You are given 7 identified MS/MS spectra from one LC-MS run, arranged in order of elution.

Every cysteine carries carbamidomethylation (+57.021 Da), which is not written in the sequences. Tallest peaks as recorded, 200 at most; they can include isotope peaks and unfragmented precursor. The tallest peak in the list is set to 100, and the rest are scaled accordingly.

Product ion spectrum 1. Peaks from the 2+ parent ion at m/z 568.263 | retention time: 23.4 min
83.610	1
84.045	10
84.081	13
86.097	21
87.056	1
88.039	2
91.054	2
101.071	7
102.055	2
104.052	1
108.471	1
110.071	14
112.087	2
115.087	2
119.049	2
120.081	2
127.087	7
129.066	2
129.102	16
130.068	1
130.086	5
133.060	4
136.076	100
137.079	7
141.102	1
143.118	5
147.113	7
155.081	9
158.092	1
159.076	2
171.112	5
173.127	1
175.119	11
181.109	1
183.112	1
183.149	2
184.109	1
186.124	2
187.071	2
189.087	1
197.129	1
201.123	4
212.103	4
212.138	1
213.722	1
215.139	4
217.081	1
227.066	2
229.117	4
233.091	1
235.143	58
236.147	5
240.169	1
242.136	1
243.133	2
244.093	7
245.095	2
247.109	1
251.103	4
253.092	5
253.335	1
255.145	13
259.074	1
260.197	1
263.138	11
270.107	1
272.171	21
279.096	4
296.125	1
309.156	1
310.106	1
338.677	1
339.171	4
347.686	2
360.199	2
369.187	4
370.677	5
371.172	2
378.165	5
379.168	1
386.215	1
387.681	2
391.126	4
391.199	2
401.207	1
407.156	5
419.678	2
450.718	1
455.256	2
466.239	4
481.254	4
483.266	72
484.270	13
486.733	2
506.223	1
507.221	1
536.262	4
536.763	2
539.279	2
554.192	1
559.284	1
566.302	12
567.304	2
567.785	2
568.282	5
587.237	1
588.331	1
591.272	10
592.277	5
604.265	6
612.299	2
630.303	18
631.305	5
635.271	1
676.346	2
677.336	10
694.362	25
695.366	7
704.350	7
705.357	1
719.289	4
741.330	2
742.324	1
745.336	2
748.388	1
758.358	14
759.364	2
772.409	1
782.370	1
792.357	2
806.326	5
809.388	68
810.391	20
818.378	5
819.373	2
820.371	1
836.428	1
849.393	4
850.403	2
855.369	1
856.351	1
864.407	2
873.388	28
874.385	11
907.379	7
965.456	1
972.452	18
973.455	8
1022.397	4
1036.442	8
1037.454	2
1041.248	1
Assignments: 175.119: y1+; 272.171: y2+; 386.215: y3+; 483.266: y4+; 242.136: y4++; 630.303: y5+; 758.358: y6+; 873.388: y7+; 1036.442: y8+; 263.138: b2+; 378.165: b3+; 506.223: b4+; 158.092: y1-NH3+; 255.145: y2-NH3+; 369.187: y3-NH3+; 466.239: y4-NH3+; 566.302: y5-CH4SO+; 694.362: y6-CH4SO+; 741.330: y6-NH3+; 371.172: y6-NH3++; 809.388: y7-CH4SO+; 855.369: y7-H2O+; 856.351: y7-NH3+; 972.452: y8-CH4SO+; 235.143: a2+; 536.262: parent-CH4SO++; 184.109: int PN-CO; 212.103: int PN; 244.093: int DQ; 245.095: int M(+15.99)P; 251.103: int YD-CO; 279.096: int YD; 309.156: int PNP; 391.126: int DQM(+15.99); 407.156: int YDQ; 554.192: int YDQM(+15.99); 84.045: Imm-Q-NH3; 87.056: Imm-N; 88.039: Imm-D; 101.071: Imm-Q; 104.052: Imm-M; 112.087: Imm-R-NH3; 136.076: Imm-Y; 137.079: Imm-Y 13C; 236.147: a2+ 13C; 379.168: b3+ 13C; 484.270: y4+ 13C; 536.763: parent-CH4SO++ 13C; 567.304: y5-CH4SO+ 13C; 631.305: y5+ 13C; 695.366: y6-CH4SO+ 13C; 759.364: y6+ 13C; 810.391: y7-CH4SO+ 13C; 874.385: y7+ 13C; 973.455: y8-CH4SO+ 13C; 1037.454: y8+ 13C
Hits: {"VYDQM(+15.99)PNPR": "very strong"}
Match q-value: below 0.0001
Taxon: Mytilus edulis
Stretches of unproven order: none

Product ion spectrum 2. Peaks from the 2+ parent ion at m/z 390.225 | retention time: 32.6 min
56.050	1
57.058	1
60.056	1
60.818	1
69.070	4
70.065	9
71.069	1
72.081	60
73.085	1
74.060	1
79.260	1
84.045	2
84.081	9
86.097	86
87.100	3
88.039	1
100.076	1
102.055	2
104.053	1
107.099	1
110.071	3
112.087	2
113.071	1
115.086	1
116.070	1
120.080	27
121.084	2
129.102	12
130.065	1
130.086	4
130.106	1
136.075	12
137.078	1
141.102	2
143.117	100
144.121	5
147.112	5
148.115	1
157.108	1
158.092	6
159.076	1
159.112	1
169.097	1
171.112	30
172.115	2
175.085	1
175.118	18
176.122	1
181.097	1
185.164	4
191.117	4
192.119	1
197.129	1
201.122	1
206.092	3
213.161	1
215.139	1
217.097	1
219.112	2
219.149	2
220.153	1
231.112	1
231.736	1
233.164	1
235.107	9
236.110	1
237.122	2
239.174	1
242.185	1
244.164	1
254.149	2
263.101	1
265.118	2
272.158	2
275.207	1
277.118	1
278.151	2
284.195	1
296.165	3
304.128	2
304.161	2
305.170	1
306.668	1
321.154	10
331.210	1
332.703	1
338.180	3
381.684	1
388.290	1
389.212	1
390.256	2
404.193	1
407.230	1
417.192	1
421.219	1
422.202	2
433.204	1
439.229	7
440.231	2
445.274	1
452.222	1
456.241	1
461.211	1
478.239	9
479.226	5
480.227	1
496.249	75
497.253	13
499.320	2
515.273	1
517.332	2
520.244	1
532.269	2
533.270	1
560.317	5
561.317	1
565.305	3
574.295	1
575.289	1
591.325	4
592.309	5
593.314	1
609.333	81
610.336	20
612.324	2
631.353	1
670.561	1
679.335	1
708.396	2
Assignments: 175.118: y1+; 338.180: y2+; 439.229: y3+; 496.249: y4+; 609.333: y5+; 305.170: y5++; 708.396: y6+; 171.112: b2+; 284.195: b3+; 157.108: y1-H2O+; 158.092: y1-NH3+; 321.154: y2-NH3+; 421.219: y3-H2O+; 422.202: y3-NH3+; 478.239: y4-H2O+; 479.226: y4-NH3+; 591.325: y5-H2O+; 592.309: y5-NH3+; 296.165: y5-H2O++; 143.117: a2+; 159.076: int GT; 185.164: int VI-CO; 213.161: int VI; 237.122: int TY-CO; 254.149: int IGT-H2O; 265.118: int TY; 272.158: int IGT; 72.081: Imm-V; 74.060: Imm-T; 86.097: Imm-L/I; 112.087: Imm-R-NH3; 136.075: Imm-Y; 73.085: Imm-V 13C; 87.100: Imm-L/I 13C; 137.078: Imm-Y 13C; 144.121: a2+ 13C; 172.115: b2+ 13C; 176.122: y1+ 13C; 440.231: y3+ 13C; 480.227: y4-NH3+ 13C; 497.253: y4+ 13C; 593.314: y5-NH3+ 13C; 610.336: y5+ 13C
Hits: {"AVIGTYR": "very strong"}
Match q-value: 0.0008
Taxon: Mytilus edulis
Stretches of unproven order: none

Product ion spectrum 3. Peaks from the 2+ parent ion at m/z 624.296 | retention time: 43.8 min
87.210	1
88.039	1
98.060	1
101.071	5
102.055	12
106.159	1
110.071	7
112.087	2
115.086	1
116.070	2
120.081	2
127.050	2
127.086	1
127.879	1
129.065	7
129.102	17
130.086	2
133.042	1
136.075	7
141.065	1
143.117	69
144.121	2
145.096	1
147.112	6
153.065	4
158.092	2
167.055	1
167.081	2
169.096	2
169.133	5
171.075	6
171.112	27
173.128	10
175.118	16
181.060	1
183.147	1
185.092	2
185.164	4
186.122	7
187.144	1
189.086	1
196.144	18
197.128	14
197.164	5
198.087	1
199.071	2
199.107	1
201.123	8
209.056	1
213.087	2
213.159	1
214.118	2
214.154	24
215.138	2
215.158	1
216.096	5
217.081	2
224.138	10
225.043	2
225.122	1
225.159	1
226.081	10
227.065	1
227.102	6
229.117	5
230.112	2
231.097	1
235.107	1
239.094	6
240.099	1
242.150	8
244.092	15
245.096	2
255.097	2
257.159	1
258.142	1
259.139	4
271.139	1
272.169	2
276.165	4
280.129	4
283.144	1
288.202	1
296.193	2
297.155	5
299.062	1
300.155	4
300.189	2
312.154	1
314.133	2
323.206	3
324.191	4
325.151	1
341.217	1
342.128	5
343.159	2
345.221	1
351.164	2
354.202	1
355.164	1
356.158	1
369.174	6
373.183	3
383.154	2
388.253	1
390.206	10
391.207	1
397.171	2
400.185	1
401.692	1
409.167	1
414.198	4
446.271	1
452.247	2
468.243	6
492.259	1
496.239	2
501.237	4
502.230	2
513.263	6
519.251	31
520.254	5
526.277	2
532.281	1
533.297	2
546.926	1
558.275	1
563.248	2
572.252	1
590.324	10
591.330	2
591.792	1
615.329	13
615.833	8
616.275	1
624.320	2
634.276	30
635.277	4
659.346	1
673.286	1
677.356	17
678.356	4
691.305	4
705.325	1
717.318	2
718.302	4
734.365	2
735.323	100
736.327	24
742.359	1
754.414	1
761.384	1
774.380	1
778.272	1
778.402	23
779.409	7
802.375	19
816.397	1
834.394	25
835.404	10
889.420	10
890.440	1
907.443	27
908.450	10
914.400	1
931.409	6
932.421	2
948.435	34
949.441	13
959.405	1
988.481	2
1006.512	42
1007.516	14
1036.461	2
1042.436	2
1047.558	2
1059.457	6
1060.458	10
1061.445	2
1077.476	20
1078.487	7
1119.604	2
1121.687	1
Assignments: 175.118: y1+; 276.165: y2+; 390.206: y3+; 519.251: y4+; 634.276: y5+; 735.323: y6+; 834.394: y7+; 948.435: y8+; 1077.476: y9+; 171.112: b2+; 300.155: b3+; 414.198: b4+; 513.263: b5+; 158.092: y1-NH3+; 259.139: y2-NH3+; 373.183: y3-NH3+; 501.237: y4-H2O+; 717.318: y6-H2O+; 718.302: y6-NH3+; 931.409: y8-NH3+; 1059.457: y9-H2O+; 1060.458: y9-NH3+; 397.171: b4-NH3+; 496.239: b5-NH3+; 143.117: a2+; 173.128: int VT-CO; 186.122: int NV-CO; 189.086: int TD-CO; 198.087: int NT-H2O; 199.071: int TD-H2O; 201.123: int VT; 214.118: int NV; 216.096: int NT; 217.081: int TD; 226.081: int EN-H2O; 244.092: int EN; 325.151: int ENV-H2O; 343.159: int ENV; 88.039: Imm-D; 102.055: Imm-E; 112.087: Imm-R-NH3; 144.121: a2+ 13C; 245.096: int EN 13C; 391.207: y3+ 13C; 520.254: y4+ 13C; 635.277: y5+ 13C; 736.327: y6+ 13C; 835.404: y7+ 13C; 932.421: y8-NH3+ 13C; 949.441: y8+ 13C; 1078.487: y9+ 13C
Hits: {"GIENVTDENTR": "very strong"}
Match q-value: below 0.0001
Taxon: Mytilus edulis
Stretches of unproven order: G1-I2

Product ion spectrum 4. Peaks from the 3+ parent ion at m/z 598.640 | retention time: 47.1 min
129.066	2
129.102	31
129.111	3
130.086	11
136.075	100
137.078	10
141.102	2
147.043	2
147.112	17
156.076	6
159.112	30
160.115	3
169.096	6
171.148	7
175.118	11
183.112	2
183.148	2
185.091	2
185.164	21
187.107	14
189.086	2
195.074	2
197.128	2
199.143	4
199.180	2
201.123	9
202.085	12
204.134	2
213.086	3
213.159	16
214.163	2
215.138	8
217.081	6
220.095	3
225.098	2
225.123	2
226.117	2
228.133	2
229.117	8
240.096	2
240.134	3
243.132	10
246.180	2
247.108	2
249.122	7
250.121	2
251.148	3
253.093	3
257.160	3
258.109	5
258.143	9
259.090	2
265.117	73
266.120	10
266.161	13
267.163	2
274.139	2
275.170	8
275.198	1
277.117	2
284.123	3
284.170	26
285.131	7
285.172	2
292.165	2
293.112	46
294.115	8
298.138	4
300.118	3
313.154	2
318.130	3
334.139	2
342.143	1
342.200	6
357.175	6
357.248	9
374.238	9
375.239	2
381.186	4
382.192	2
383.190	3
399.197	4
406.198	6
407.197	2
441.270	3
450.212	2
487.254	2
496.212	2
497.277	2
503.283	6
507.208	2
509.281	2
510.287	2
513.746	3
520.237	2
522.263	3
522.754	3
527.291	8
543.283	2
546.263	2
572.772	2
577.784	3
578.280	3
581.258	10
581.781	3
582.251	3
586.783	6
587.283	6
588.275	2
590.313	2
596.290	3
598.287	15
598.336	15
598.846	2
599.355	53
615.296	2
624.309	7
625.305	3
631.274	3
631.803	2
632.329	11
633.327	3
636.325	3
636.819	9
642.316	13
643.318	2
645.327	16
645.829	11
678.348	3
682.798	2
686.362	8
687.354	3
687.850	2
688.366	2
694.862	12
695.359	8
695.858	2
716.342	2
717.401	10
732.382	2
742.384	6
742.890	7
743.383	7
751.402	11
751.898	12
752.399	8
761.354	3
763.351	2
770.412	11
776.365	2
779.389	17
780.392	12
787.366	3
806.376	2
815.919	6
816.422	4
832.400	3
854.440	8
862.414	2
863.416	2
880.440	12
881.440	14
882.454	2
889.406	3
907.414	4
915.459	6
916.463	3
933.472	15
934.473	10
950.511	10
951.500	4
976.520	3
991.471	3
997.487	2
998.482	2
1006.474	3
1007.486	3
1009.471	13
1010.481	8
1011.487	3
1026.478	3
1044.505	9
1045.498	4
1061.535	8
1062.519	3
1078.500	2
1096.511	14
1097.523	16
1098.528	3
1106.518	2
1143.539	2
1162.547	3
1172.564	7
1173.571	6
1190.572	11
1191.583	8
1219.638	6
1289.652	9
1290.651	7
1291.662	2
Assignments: 147.112: y1+; 284.170: y2+; 399.197: y3+; 527.291: y4+; 642.316: y5+; 770.412: y6+; 933.472: y7+; 1061.535: y8+; 1190.572: y9+; 1289.652: y10+; 645.327: y10++; 694.862: y11++; 751.402: y12++; 815.919: y13++; 293.112: b2+; 406.198: b3+; 129.102: y1-H2O+; 130.086: y1-NH3+; 266.161: y2-H2O+; 381.186: y3-H2O+; 509.281: y4-H2O+; 624.309: y5-H2O+; 313.154: y5-NH3++; 915.459: y7-H2O+; 1044.505: y8-NH3+; 522.263: y8-H2O++; 522.754: y8-NH3++; 1172.564: y9-H2O+; 586.783: y9-H2O++; 587.283: y9-NH3++; 636.325: y10-H2O++; 636.819: y10-NH3++; 742.890: y12-NH3++; 487.254: b4-H2O+; 1006.474: b8-H2O+; 625.305: b10-H2O++; 265.117: a2+; 171.148: int VV-CO; 185.164: int LV-CO; 199.143: int VV; 201.123: int VE-CO; 213.159: int LV; 215.138: int EL-CO; 225.098: int DH-CO; 225.123: int EL-H2O; 229.117: int VE; 240.096: int EQ-H2O; 243.132: int EL; 253.093: int DH; 258.109: int EQ; 292.165: int YK; 342.200: int ELV; 357.175: int VEQ; 441.270: int ELVV; 496.212: int DKDH; 520.237: int VEQY; 136.075: Imm-Y; 137.078: Imm-Y 13C; 214.163: int LV 13C; 266.120: a2+ 13C; 267.163: y2-H2O+ 13C; 285.172: y2+ 13C; 294.115: b2+ 13C; 382.192: y3-H2O+ 13C; 643.318: y5+ 13C; 645.829: y10++ 13C; 695.359: y11++ 13C; 695.858: y11++ 13C2; 751.898: y12++ 13C; 752.399: y12++ 13C2; 816.422: y13++ 13C; 916.463: y7-H2O+ 13C; 934.473: y7+ 13C; 1007.486: b8-H2O+ 13C; 1173.571: y9-H2O+ 13C; 1191.583: y9+ 13C; 1290.651: y10+ 13C; 1291.662: y10+ 13C2
Hits: {"YELVVEQYKDKDHK": "very strong"}
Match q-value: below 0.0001
Taxon: Mytilus edulis
Stretches of unproven order: none
Probable co-eluting peptide: VSETFEEVQK, charge 2, m/z 598.30; its peaks: 187.107: b2+; 275.170: y2+; 374.238: y3+; 503.283: y4+; 779.389: y6+; 880.440: y7+; 1096.511: y9+

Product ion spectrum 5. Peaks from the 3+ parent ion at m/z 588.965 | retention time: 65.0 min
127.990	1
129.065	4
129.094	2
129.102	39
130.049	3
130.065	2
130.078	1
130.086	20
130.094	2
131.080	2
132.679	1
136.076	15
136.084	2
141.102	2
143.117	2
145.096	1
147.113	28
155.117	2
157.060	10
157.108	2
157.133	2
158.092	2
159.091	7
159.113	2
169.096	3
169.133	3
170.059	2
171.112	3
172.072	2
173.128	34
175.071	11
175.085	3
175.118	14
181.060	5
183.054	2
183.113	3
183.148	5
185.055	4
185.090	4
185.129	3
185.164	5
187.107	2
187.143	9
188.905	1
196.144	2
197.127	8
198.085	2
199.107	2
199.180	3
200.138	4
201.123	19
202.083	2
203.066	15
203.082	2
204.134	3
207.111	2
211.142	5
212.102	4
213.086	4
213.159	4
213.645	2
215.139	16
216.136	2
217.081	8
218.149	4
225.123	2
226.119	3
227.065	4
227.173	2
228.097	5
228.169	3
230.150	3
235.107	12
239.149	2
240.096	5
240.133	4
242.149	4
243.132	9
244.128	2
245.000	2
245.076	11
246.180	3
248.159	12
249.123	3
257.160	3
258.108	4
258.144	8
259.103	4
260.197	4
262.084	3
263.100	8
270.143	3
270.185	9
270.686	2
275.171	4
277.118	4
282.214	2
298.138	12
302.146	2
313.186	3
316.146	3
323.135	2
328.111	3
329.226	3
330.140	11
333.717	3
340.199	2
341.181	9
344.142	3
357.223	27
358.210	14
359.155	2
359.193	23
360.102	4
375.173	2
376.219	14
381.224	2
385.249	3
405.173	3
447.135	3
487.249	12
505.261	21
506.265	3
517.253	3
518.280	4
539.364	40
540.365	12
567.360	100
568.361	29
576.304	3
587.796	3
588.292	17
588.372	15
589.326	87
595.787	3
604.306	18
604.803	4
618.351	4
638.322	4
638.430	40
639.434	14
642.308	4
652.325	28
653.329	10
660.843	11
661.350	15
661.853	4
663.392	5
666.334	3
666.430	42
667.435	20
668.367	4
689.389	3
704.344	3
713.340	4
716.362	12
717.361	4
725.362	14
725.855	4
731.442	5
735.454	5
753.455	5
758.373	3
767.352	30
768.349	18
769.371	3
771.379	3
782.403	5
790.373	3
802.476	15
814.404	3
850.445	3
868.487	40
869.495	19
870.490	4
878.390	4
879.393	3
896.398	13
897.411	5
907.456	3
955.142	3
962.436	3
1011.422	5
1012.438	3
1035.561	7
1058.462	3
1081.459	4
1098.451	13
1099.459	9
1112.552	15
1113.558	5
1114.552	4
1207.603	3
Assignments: 147.113: y1+; 246.180: y2+; 663.392: y5+; 907.456: y7+; 1035.561: y8+; 518.280: y8++; 1207.603: y10+; 604.306: y10++; 660.843: y11++; 725.362: y12++; 203.066: b2+; 316.146: b3+; 129.102: y1-H2O+; 130.086: y1-NH3+; 228.169: y2-H2O+; 595.787: y10-NH3++; 652.325: y11-NH3++; 716.362: y12-H2O++; 185.055: b2-H2O+; 298.138: b3-H2O+; 175.071: a2+; 604.803: y10++ 13C; 661.350: y11++ 13C; 661.853: y11++ 13C2
Hits: {"DSIEIGDKEDRFNVK": "very strong"}
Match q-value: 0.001
Taxon: Mytilus edulis
Stretches of unproven order: D1-S2, G6-D7, E9-D10, R11-N13
Probable co-eluting peptide: TVRPLVSDEDFEQTK, charge 3, m/z 588.63; its peaks: 201.123: b2+; 248.159: y2+; 357.223: b3+; 376.219: y3+; 505.261: y4+; 567.360: b5+; 666.430: b6+; 753.455: b7+; 767.352: y6+; 868.487: b8+; 896.398: y7+; 1011.422: y8+; 1098.451: y9+; 1112.552: b10+

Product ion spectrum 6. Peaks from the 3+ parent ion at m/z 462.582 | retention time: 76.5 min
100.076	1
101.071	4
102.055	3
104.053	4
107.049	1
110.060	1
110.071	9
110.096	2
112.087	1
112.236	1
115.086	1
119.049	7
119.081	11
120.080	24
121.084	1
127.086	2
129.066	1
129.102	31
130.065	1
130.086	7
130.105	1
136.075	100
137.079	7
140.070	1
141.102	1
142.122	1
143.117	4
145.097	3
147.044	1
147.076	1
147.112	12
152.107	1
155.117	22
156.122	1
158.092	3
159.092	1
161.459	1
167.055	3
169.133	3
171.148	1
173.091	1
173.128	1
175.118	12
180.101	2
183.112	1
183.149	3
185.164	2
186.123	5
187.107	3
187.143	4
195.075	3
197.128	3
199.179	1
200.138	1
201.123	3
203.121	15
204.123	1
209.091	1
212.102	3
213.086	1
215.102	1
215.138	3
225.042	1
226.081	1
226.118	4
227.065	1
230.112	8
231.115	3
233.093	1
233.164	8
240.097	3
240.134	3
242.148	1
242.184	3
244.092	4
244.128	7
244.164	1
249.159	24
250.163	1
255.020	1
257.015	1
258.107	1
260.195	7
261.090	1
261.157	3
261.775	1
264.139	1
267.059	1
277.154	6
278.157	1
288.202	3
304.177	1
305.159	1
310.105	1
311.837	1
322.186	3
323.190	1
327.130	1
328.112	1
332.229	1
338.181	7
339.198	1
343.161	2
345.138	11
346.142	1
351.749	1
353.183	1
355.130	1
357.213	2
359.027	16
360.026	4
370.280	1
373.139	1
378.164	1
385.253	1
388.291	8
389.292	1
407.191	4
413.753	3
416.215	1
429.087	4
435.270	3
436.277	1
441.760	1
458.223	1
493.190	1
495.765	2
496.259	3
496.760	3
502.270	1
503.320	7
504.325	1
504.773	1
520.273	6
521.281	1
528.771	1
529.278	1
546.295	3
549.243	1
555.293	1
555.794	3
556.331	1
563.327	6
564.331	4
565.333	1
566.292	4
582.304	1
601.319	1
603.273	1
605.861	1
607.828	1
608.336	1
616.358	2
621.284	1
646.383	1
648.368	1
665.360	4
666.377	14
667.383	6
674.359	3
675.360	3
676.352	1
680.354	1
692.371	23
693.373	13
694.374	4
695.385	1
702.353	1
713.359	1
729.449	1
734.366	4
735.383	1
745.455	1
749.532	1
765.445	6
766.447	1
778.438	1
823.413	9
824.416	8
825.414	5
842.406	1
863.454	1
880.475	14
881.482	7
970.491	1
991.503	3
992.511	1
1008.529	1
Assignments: 147.112: y1+; 260.195: y2+; 388.291: y3+; 503.320: y4+; 666.377: y5+; 765.445: y6+; 880.475: y7+; 1008.529: y8+; 504.773: y8++; 555.293: y9++; 277.154: b2+; 621.284: b5+; 129.102: y1-H2O+; 130.086: y1-NH3+; 242.184: y2-H2O+; 370.280: y3-H2O+; 648.368: y5-H2O+; 863.454: y7-NH3+; 991.503: y8-NH3+; 495.765: y8-H2O++; 496.259: y8-NH3++; 603.273: b5-H2O+; 249.159: a2+; 327.130: int TQD-H2O; 343.161: int QDV; 345.138: int TQD; 357.213: int DKL; 378.164: int DVY; 407.191: int YDK; 458.223: int LTQD; 493.190: int DVYD; 520.273: int YDKL; 101.071: Imm-Q; 136.075: Imm-Y; 130.105: y1-H2O+ 13C; 137.079: Imm-Y 13C; 250.163: a2+ 13C; 278.157: b2+ 13C; 346.142: int TQD 13C; 389.292: y3+ 13C; 496.760: y8-NH3++ 13C; 504.325: y4+ 13C; 521.281: int YDKL 13C; 667.383: y5+ 13C; 766.447: y6+ 13C; 881.482: y7+ 13C; 992.511: y8-NH3+ 13C
Hits: {"YLTQDVYDKLK": "very strong"}
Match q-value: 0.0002
Taxon: Mytilus edulis
Stretches of unproven order: Y1-L2

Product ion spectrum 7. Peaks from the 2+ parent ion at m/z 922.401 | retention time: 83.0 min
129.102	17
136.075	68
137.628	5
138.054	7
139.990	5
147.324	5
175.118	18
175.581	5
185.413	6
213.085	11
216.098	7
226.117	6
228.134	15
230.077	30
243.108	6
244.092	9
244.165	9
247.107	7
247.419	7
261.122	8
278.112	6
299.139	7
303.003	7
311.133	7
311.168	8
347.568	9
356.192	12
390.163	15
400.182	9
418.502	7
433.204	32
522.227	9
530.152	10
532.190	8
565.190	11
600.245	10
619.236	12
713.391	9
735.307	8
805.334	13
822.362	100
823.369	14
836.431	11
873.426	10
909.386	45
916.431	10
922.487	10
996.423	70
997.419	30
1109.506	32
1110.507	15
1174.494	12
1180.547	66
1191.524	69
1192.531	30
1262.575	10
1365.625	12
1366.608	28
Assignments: 433.204: y4+; 822.362: y7+; 909.386: y8+; 996.423: y9+; 1109.506: y10+; 1180.547: y11+; 565.190: b5+; 735.307: b7+; 129.102: y1-H2O+; 805.334: y7-NH3+; 1262.575: y12-NH3+; 230.077: int ND; 261.122: int PY; 278.112: int YN; 390.163: int PYE; 400.182: int NDVA; 619.236: int PYEDN; 136.075: Imm-Y; 823.369: y7+ 13C; 997.419: y9+ 13C; 1110.507: y10+ 13C
Hits: {"DGYNDVAISSPYEDNGK": "strong"}
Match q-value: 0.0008
Taxon: Mytilus edulis
Stretches of unproven order: D1-D5, P11-E13, D14-K17

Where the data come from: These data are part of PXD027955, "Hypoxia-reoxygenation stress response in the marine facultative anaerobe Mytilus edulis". In terms of species, the sample is from Mytilus edulis. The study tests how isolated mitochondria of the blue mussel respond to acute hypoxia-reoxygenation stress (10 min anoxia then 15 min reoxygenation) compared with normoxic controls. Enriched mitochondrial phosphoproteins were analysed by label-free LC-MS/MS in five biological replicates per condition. Conditions of this sample: material: digestive gland mitochondria; extract: phosphoprotein enrichment; treatment: normoxic control. Cleaved with trypsin. The instrument in this experiment was Q Exactive.